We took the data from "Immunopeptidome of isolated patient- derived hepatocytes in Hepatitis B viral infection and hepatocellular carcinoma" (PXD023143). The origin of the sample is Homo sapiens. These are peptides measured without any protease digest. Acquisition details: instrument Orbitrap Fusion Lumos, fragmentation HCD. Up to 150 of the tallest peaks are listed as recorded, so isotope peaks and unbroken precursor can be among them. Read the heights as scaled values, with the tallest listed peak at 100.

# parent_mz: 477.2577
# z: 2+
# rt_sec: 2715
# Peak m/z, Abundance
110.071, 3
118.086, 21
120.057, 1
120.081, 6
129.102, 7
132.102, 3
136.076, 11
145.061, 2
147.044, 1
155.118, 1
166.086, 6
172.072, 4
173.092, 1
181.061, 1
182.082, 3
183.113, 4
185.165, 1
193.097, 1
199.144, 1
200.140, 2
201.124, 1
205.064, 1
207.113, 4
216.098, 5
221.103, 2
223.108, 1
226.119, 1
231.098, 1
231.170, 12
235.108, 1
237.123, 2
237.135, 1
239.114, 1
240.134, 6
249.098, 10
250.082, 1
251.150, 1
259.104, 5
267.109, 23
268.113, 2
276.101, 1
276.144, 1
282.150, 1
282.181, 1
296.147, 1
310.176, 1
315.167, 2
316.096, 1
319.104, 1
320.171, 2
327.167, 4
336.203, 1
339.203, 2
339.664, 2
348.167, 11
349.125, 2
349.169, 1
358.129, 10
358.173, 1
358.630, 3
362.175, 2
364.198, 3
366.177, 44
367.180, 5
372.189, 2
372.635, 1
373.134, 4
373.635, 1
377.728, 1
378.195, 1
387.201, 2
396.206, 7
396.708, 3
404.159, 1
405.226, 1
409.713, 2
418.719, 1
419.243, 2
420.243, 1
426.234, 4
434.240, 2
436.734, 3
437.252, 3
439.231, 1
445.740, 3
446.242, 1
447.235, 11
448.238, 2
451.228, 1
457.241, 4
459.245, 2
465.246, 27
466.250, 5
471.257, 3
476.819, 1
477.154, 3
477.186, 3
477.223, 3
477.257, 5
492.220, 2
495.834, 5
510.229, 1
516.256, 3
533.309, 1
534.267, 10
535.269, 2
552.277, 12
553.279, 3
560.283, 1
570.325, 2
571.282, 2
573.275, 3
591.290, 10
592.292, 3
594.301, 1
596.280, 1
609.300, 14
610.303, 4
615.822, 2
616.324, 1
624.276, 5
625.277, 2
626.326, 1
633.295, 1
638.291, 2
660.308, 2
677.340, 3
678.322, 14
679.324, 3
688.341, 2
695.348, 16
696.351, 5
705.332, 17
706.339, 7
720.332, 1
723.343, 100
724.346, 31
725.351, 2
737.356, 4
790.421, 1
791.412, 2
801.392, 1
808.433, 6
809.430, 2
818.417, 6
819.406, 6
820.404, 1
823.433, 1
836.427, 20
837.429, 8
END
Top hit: EHVVSGNLV
Reliability: near certain, 99%
Modified residues: none; Theoretical neutral mass: 952.4978 Da; Protein: Alcohol dehydrogenase 1C (ADH1C, P00326); Residues: 51-59; Protein's organism: Homo sapiens; Stretches of unproven order: E1-H2
Matched peaks: 723.343 [b(7)], 366.177 [b(3)], 724.346 [b(7) isotope], 465.246 [b(4)], 267.109 [b(2)], 118.086 [y(1)], 836.427 [b(8)], 705.332 [b(7)-H2O], 695.348 [a(7)], 609.300 [b(6)], 231.170 [y(2)], 552.277 [b(5)], 348.167 [b(3)-H2O], 447.235 [b(4)-H2O], 249.098 [b(2)-H2O], 591.290 [b(6)-H2O], 534.267 [b(5)-H2O], 837.429 [b(8) isotope], 706.339 [b(7)-H2O isotope], 819.406 [b(8)-NH3], 818.417 [b(8)-H2O], 808.433 [a(8)], 259.104 [internal SGN], 466.250 [b(4) isotope], 696.351 [a(7) isotope], 367.180 [b(3) isotope], 477.257 [precursor^2+], 610.303 [b(6) isotope], 172.072 [internal GN], 553.279 [b(5) isotope], 110.071 [Imm-H], 471.257 [y(5)-H2O], 437.252 [a(4)], 592.292 [b(6)-H2O isotope], 570.325 [y(6)-H2O], 145.061 [internal SG], 372.189 [internal SGNL], 268.113 [b(2) isotope], 809.430 [a(8) isotope], 362.175 [b(7)^2+], 535.269 [b(5)-H2O isotope], 725.351 [b(7) 2nd isotope], 409.713 [b(8)-H2O^2+], 448.238 [b(4)-H2O isotope], 358.173 [internal VSGN], 239.114 [a(2)], 349.169 [b(3)-H2O isotope], 237.135 [internal HV], 820.404 [b(8)-NH3 isotope], 336.203 [internal HVV], 418.719 [b(8)^2+], 296.147 [b(6)-H2O^2+], 199.144 [internal VV]